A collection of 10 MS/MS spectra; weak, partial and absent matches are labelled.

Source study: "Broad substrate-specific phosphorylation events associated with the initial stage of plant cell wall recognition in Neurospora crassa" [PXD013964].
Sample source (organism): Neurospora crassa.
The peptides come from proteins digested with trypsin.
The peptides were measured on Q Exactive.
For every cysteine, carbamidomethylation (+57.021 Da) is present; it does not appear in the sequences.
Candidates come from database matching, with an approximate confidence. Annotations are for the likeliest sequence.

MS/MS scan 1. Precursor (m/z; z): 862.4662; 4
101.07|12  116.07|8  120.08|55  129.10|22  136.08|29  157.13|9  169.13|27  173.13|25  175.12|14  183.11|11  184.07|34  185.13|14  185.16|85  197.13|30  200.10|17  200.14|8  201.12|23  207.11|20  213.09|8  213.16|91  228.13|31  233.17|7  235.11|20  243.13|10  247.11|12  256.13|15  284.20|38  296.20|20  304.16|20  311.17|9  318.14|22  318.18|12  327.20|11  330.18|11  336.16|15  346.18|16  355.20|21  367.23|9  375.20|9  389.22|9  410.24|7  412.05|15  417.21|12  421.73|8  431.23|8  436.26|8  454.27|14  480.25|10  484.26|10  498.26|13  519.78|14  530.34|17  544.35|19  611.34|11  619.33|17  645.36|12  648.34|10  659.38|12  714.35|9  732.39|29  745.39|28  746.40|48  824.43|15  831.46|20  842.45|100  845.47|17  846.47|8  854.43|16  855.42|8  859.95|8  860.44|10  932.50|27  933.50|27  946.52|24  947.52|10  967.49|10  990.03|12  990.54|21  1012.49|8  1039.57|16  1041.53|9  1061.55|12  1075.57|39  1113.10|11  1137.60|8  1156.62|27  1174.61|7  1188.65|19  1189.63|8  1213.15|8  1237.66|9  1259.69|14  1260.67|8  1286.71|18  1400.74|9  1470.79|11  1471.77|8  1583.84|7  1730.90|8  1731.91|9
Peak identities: 116.07 is y2-17(2+), 120.08 is F immonium, 129.10 is y1-18, 136.08 is Y immonium, 185.16 is a2, 213.16 is b2, 228.13 is int VAG, 284.20 is b3, 304.16 is int GVF, 318.14 is int AYT-18, 327.20 is int VAGV, 336.16 is int AYT, 375.20 is int AGVF, 421.73 is y8(2+), 480.25 is y4, 648.34 is y6, 745.39 is y7, 824.43 is y15(2+), 842.45 is y8, 859.95 is y16(2+), 860.44 is y16(2+) 13C, 933.50 is y17(2+), 990.03 is y18(2+), 1039.57 is y19(2+), 1113.10 is y20(2+), 1156.62 is y21(2+), 1188.65 is y11, 1213.15 is y22(2+), 1259.69 is y12, 1286.71 is y23(2+)
Best hit: VLAYTVAGVFLSFVIFATMRAFAKPPPATMTK as its M+1 isotope (fairly high, 90%)
Modifications: none | Intensity explained: 43% | Organism: Neurospora crassa

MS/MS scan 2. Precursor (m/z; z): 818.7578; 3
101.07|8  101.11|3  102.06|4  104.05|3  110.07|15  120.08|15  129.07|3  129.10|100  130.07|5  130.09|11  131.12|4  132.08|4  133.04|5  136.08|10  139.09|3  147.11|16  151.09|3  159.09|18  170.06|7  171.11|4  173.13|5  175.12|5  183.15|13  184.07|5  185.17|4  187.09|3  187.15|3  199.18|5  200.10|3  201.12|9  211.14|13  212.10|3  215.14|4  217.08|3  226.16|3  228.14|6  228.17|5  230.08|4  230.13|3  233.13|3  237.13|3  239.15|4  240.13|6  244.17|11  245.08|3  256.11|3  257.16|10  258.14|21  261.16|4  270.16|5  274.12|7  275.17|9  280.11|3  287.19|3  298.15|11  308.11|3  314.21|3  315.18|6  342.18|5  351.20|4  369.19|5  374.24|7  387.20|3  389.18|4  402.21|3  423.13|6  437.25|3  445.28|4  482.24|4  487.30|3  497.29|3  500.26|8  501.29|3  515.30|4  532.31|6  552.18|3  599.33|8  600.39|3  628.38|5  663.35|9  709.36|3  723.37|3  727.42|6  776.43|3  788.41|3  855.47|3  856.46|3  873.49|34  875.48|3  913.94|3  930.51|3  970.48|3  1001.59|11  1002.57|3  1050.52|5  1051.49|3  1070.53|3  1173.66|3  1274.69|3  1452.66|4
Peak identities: 101.07 is Q immonium, 101.11 is a1, 102.06 is E immonium, 104.05 is M immonium, 120.08 is F immonium, 129.10 is y1-18, 130.09 is y1-17, 133.04 is C(cam) immonium, 147.11 is y1, 159.09 is W immonium, 257.16 is y2-18, 258.14 is y2-17, 275.17 is y2, 287.19 is a2, 298.15 is b2-17, 314.21 is int SIL, 315.18 is b2, 342.18 is int PIM, 369.19 is int WSI-18, 374.24 is y3, 387.20 is int WSI, 389.18 is int MSAV, 402.21 is b3, 423.13 is int CFD, 437.25 is y8(2+), 445.28 is y4, 487.30 is a4, 497.29 is b4-18, 500.26 is int PIMSA, 501.29 is y9(2+), 515.30 is b4, 532.31 is y5, 552.18 is int CFDE, 599.33 is int PIMSAV, 600.39 is a5, 628.38 is b5, 663.35 is y6, 776.43 is y7, 788.41 is b6, 855.47 is y8-18, 856.46 is y8-17, 873.49 is y8, 1001.59 is y9, 1050.52 is b8
Best hit: KWSILCFDESSVKPIMSAVQK as its M+1 isotope (high, 98%)
Modifications: only the fixed ones | Intensity explained: 60% | Organism: Neurospora crassa

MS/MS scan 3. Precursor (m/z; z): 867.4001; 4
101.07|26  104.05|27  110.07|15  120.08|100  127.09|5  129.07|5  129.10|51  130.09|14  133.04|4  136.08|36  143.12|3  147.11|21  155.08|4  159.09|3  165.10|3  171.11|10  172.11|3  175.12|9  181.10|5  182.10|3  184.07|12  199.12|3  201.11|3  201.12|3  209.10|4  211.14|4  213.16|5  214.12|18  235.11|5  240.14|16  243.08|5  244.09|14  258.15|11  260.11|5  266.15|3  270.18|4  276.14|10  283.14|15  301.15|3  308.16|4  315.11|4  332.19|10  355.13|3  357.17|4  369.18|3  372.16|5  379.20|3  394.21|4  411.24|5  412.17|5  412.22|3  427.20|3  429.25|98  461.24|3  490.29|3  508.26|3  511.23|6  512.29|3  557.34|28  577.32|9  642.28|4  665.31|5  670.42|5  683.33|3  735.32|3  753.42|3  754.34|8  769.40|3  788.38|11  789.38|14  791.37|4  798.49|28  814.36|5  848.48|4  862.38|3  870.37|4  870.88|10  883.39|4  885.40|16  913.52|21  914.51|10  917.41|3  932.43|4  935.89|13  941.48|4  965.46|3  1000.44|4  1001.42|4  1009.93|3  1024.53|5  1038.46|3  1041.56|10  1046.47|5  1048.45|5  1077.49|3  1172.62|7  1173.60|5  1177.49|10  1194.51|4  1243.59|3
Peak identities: 101.07 is Q immonium, 104.05 is M immonium, 120.08 is F immonium, 127.09 is int PG-28, 129.07 is int GA, 129.10 is y1-18, 130.09 is y1-17, 133.04 is C(cam) immonium, 136.08 is Y immonium, 147.11 is y1, 155.08 is int PG, 201.11 is a2, 201.12 is int VT, 235.11 is int AY, 244.09 is int QD, 258.15 is y2-17, 260.11 is int CV, 276.14 is int FQ, 283.14 is int PGQ, 315.11 is int GPC, 332.19 is y3, 411.24 is y4-18, 412.17 is int PGPC, 412.22 is y4-17, 429.25 is y4, 511.23 is int PGPCV, 512.29 is y10-18(2+), 557.34 is y5, 642.28 is b6, 670.42 is y6, 798.49 is y8, 814.36 is b8, 885.40 is b9, 913.52 is y9, 935.89 is b17(2+), 1000.44 is b18-18(2+), 1024.53 is y10-17, 1041.56 is y10, 1048.45 is b10, 1172.62 is y11, 1177.49 is b11
Best hit: MPGPCVTAAYEKEYGTDFFQMQDGAIKPGQK as its M+2 isotope (low, 60%); alternatively MPGPCVTAAYEKEYGTDFFQ(deam)MQDGAIKPGQK as its M+1 isotope (very low, 30%); alternatively MPGPCVTAAYEKEYGTDFFQMQ(deam)DGAIKPGQK as its M+1 isotope (very low, 5%)
The 1 Da shift has two readings: isotope or deamidation.
Organism: Neurospora crassa

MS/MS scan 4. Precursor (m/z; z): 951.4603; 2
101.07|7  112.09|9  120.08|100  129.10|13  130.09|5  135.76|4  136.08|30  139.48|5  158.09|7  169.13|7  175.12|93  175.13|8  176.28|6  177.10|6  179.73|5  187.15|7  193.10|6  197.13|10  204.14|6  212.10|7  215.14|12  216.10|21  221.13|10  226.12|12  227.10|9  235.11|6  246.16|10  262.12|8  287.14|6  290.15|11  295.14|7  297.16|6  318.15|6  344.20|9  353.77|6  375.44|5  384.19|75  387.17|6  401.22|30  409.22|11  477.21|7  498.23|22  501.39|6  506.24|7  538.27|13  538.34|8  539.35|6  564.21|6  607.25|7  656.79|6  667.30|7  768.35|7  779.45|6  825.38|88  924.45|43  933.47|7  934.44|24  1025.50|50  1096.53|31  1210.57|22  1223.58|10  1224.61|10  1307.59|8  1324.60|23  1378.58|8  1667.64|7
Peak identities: 101.07 is Q immonium, 112.09 is R-17 immonium, 120.08 is F immonium, 136.08 is Y immonium, 158.09 is y1-17, 175.12 is y1, 187.15 is a2, 197.13 is b2-18, 215.14 is b2, 216.10 is int SQ, 235.11 is int FS, 246.16 is y2, 287.14 is int NAT, 344.20 is b3-18, 409.22 is y3, 477.21 is int FSQN, 538.27 is y4, 667.30 is y5, 768.35 is y6, 825.38 is y7, 924.45 is y8, 1025.50 is y9, 1096.53 is y10, 1210.57 is y11, 1307.59 is y12-17, 1324.60 is y12
Best hit: LTFSQNNATVGTEEYAR as its M+1 isotope (high, 99%)
Modifications: none | Intensity explained: 61% | Organism: Neurospora crassa

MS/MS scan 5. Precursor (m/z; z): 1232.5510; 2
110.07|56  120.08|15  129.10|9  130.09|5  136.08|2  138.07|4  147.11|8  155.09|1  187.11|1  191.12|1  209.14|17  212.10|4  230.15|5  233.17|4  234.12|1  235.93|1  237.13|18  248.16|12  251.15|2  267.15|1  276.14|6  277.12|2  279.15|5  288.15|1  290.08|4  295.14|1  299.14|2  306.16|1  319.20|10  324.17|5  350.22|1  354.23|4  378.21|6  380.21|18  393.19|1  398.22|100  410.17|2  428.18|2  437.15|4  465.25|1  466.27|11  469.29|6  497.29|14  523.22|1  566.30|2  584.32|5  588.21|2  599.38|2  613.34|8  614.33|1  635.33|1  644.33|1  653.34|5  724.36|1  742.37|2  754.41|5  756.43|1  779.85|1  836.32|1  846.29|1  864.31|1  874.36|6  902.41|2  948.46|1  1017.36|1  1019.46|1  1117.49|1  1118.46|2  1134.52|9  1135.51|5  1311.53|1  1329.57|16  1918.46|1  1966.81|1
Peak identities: 110.07 is H immonium, 120.08 is F immonium, 129.10 is y1-18, 130.09 is y1-17, 136.08 is Y immonium, 147.11 is y1, 187.11 is int VS, 209.14 is int HV-28, 212.10 is int PN, 230.15 is y2-18, 233.17 is a2, 237.13 is int HV, 248.16 is y2, 251.15 is int IH, 267.15 is int FF-28, 277.12 is int EF, 290.08 is int EC, 295.14 is int FF, 299.14 is int PNS, 306.16 is int HVS-18, 319.20 is y3, 324.17 is int HVS, 350.22 is int IHV, 380.21 is b3-18, 398.22 is b3, 428.18 is int PNSE, 437.15 is int CEF, 466.27 is y4, 469.29 is a4, 497.29 is b4, 566.30 is b5-18, 584.32 is b5, 588.21 is int PNSEC, 613.34 is y5, 653.34 is b6-18, 724.36 is y6-18, 742.37 is y6, 902.41 is y7, 948.46 is b8, 1117.49 is b10-17, 1134.52 is b10, 1329.57 is y11, 1966.81 is y17
Best hit: FIHVSSYNADPNSECEFFATK as its M+1 isotope (high, 99%)
Modifications: only the fixed ones | Intensity explained: 85% | Organism: Neurospora crassa

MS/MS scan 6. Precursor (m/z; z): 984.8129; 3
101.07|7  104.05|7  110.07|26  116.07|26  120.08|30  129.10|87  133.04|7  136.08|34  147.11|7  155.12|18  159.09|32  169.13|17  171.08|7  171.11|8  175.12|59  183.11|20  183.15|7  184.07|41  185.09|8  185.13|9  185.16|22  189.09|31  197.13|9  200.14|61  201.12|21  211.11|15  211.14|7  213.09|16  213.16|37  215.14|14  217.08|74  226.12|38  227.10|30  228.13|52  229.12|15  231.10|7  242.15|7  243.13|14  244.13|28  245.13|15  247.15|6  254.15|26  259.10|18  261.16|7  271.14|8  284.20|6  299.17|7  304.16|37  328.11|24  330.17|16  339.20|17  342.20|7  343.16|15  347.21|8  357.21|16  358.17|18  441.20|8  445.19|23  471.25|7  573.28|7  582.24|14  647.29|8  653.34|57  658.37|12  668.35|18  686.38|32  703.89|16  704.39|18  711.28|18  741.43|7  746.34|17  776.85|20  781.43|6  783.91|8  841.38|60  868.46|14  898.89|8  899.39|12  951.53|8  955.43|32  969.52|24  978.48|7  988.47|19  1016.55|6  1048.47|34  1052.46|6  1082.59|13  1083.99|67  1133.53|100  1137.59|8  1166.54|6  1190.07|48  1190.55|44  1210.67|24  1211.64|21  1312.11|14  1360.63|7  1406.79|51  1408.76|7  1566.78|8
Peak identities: 101.07 is Q immonium, 136.08 is Y immonium, 159.09 is W immonium, 175.12 is y1, 189.09 is a2, 217.08 is b2, 284.20 is int IVA, 304.16 is y2, 330.17 is b3, 357.21 is int IDK, 445.19 is b4, 573.28 is b5, 647.29 is y10-17(2+), 668.35 is b6-18, 686.38 is b6, 776.85 is y12(2+), 841.38 is y13(2+), 898.89 is y14(2+), 899.39 is y14(2+) 13C, 955.43 is y15(2+), 978.48 is precursor-18(3+), 1048.47 is y16(2+), 1083.99 is y17(2+), 1133.53 is y18(2+), 1190.07 is y19(2+)
Best hit: SEIDKIVAWLDENQQATREEYEER as its M+1 isotope (high, 99%)
Modifications: none | Intensity explained: 37% | Organism: Neurospora crassa

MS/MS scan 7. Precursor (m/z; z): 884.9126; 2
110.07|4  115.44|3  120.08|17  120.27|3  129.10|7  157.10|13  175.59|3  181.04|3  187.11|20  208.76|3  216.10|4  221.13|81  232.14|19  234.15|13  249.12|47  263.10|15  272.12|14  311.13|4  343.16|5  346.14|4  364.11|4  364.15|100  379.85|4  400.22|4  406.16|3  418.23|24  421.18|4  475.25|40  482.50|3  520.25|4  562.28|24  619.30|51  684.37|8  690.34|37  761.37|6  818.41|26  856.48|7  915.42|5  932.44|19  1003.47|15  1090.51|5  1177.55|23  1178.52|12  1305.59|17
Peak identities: 120.08 is F immonium, 129.10 is y1-18, 157.10 is int VG, 216.10 is int GAS, 221.13 is a2, 234.15 is y2, 249.12 is b2, 263.10 is int FD, 272.12 is int DVG, 343.16 is int DVGA, 346.14 is b3-18, 364.15 is b3, 400.22 is y4-18, 418.23 is y4, 475.25 is y5, 520.25 is b5, 562.28 is y6, 619.30 is y7, 690.34 is y8, 761.37 is y9, 818.41 is y10, 915.42 is y11-17, 932.44 is y11, 1003.47 is y12, 1090.51 is y13, 1177.55 is y14, 1305.59 is y16
Best hit: TFDVGASSANGAAGSGPSSK as its M+1 isotope (high, 99%)
Modifications: none | Intensity explained: 85% | Organism: Neurospora crassa

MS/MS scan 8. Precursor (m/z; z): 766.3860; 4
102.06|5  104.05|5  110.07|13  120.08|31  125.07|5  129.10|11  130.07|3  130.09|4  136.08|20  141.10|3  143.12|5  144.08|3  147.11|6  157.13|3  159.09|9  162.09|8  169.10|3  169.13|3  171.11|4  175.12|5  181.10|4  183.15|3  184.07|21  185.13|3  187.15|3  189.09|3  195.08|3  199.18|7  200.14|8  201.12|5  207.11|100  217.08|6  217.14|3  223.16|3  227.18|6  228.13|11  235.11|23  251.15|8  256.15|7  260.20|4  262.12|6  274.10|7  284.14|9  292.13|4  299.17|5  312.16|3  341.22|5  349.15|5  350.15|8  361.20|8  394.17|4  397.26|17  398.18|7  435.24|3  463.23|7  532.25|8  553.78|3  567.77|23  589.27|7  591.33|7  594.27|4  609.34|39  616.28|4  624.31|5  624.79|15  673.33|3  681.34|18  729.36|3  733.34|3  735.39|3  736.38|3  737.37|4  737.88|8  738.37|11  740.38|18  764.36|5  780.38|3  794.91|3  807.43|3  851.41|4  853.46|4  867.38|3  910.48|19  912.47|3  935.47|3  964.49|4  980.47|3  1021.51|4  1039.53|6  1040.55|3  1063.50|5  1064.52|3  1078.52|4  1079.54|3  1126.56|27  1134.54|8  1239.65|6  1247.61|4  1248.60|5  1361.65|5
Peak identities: 102.06 is E immonium, 104.05 is M immonium, 110.07 is H immonium, 120.08 is F immonium, 129.10 is y1-18, 130.09 is y1-17, 143.12 is int GL-28, 147.11 is y1, 157.13 is int AI-28, 159.09 is W immonium, 171.11 is int GL, 185.13 is int AI, 189.09 is int SE-28, 199.18 is int LI-28, 200.14 is int IN-28, 201.12 is int IS, 207.11 is a2, 217.08 is int SE, 223.16 is int HL-28, 227.18 is int LI, 228.13 is int IN, 235.11 is b2, 251.15 is int HL, 256.15 is int PW-28, 260.20 is y2, 262.12 is int FN, 274.10 is int SEG, 284.14 is int PW, 299.17 is int AIN, 341.22 is int INL, 349.15 is b3, 350.15 is int PDH, 397.26 is y3, 398.18 is int NPW, 463.23 is int PDHL, 591.33 is y5-18, 609.34 is y5, 740.38 is y6, 853.46 is y7, 910.48 is y8, 1021.51 is y9-18, 1039.53 is y9, 1126.56 is y10, 1239.65 is y11
Best hit: SFNPWNSAAHGLEAINLISEGIMPDHLK as its M+1 isotope (medium, 80%); alternatively SFNPWN(deam)SAAHGLEAINLISEGIMPDHLK (very low, 5%); alternatively SFNPWNSAAHGLEAIN(deam)LISEGIMPDHLK (very low, 5%)
The 1 Da shift has two readings: isotope or deamidation.
Organism: Neurospora crassa

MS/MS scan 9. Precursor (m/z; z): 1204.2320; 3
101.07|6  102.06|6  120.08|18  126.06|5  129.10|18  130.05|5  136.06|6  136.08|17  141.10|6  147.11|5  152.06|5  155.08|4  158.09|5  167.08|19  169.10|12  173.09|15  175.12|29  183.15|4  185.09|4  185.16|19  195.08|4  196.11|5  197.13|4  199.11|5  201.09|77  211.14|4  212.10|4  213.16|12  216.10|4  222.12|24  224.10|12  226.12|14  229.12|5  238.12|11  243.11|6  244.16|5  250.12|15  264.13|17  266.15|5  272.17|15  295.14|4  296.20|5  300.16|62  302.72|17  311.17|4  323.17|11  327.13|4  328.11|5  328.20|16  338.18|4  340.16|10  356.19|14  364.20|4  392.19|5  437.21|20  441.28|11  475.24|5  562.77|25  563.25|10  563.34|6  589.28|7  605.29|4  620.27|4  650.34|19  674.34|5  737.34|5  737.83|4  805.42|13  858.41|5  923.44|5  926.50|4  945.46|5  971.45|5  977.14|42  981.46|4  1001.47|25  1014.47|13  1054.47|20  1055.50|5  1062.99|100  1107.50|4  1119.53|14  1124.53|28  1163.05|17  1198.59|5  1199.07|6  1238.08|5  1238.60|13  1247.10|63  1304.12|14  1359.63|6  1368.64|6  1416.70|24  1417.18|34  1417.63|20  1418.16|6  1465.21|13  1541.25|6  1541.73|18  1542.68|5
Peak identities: 101.07 is Q immonium, 102.06 is E immonium, 120.08 is F immonium, 136.08 is Y immonium, 141.10 is int PA-28, 158.09 is y1-17, 167.08 is int PS-18, 169.10 is int PA, 173.09 is a2, 175.12 is y1, 183.15 is int LP-28, 185.09 is int PS, 185.16 is int VI-28, 201.09 is b2, 211.14 is int LP, 212.10 is int NP, 213.16 is int VI, 216.10 is int QS, 226.12 is int PQ, 229.12 is int EV, 243.11 is int QN, 300.16 is b3, 323.17 is int PPQ, 340.16 is int PQN, 437.21 is int PPQN, 562.77 is y9(2+), 620.27 is y10(2+), 650.34 is y5, 737.34 is y12(2+), 1014.47 is y17(2+), 1054.47 is y18-17(2+), 1062.99 is y18(2+), 1107.50 is y9-17, 1119.53 is y19(2+), 1124.53 is y9, 1163.05 is y20(2+), 1198.59 is y21(2+), 1238.08 is y22-18(2+), 1238.60 is y22-17(2+), 1247.10 is y22(2+), 1304.12 is y23(2+), 1359.63 is y24-17(2+), 1368.64 is y11-18, 1465.21 is y26(2+)
Best hit: AEVITS(ph)PPQNPASLPPSELQSFDSACRPSYQR as its M+1 isotope (medium, 80%); alternatively AEVIT(ph)SPPQNPASLPPSELQSFDSACRPSYQR as its M+1 isotope (very low, 10%)
The fragments leave the site open.
Organism: Neurospora crassa

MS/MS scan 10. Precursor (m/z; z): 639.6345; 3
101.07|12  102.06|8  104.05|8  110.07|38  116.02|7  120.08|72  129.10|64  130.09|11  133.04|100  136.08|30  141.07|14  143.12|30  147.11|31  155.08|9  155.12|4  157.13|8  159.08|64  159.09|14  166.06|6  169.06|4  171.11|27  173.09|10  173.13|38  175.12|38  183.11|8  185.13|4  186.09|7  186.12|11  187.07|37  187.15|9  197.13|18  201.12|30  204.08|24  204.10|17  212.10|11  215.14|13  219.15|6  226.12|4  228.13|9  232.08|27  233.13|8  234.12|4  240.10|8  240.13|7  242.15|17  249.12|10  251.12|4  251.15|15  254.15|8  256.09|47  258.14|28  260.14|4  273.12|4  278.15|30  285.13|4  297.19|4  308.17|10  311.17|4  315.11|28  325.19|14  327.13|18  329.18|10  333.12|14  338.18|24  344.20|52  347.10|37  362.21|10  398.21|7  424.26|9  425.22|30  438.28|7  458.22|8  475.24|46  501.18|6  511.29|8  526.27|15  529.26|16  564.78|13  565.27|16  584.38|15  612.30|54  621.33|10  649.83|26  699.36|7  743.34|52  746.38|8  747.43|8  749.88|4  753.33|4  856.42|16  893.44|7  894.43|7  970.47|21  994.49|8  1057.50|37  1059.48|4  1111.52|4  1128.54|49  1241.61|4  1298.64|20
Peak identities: 104.05 is M immonium, 110.07 is H immonium, 133.04 is C(cam) immonium, 136.08 is Y immonium, 159.08 is a2, 169.06 is b2-18, 175.12 is y1, 187.07 is b2, 240.13 is int TVG-18, 242.15 is int GIA, 258.14 is int TVG, 273.12 is int ASN, 315.11 is int CAT-18, 329.18 is int ATVG, 333.12 is int CAT, 338.18 is y2, 347.10 is b3, 458.22 is y3-17, 475.24 is y3, 501.18 is b5-18, 529.26 is y8(2+), 564.78 is y9(2+), 565.27 is y9(2+) 13C, 612.30 is y4, 649.83 is y11(2+), 699.36 is y12(2+), 743.34 is y5, 749.88 is y13(2+), 856.42 is y6, 970.47 is y7, 1057.50 is y8, 1111.52 is y9-17, 1128.54 is y9, 1241.61 is y10, 1298.64 is y11
Best hit: DACATVGIASNIMHHYR as its M+1 isotope (high, 99%)
Modifications: only the fixed ones | Intensity explained: 48% | Organism: Neurospora crassa